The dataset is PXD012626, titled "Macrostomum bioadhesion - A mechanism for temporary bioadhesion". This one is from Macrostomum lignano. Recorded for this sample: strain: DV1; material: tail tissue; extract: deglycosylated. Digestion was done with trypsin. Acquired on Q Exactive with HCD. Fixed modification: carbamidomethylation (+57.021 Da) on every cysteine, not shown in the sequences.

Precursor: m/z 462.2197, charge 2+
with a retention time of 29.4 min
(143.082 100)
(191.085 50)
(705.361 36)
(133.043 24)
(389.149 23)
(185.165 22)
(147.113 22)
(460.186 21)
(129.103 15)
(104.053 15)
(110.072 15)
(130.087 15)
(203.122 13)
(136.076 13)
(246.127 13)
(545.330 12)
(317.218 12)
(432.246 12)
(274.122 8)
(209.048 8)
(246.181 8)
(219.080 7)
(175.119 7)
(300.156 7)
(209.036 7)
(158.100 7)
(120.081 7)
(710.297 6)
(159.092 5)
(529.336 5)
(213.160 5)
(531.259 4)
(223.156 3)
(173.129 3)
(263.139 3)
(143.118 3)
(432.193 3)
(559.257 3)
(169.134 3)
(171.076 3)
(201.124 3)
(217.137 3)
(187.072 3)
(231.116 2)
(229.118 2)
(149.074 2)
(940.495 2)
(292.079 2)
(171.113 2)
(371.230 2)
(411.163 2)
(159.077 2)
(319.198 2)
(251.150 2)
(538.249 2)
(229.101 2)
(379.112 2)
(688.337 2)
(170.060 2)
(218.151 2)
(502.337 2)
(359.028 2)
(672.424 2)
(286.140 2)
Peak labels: 147.11 [y1], 246.18 [y2], 317.22 [y3], 432.25 [y4], 545.33 [y5], 705.36 [y6], 219.08 [b2], 379.11 [b3], 129.10 [y1-H2O], 130.09 [y1-NH3], 688.34 [y6-NH3], 191.09 [a2], 286.14 [int(DAV)], 300.16 [int(LDA)], 389.15 [int(CLD)], 460.19 [int(CLDA)], 104.05 [immonium M], 133.04 [immonium C(cam)]
Shortlist: {"SMCLDAVK": 0.99}
Chemical formula: C37H66N10O13S2 | Calculated monoisotopic mass: 922.4252 Da | Intensity explained: 47% | Precursor neutral mass: 922.425 Da | Residues whose order the peaks leave open: S1-M2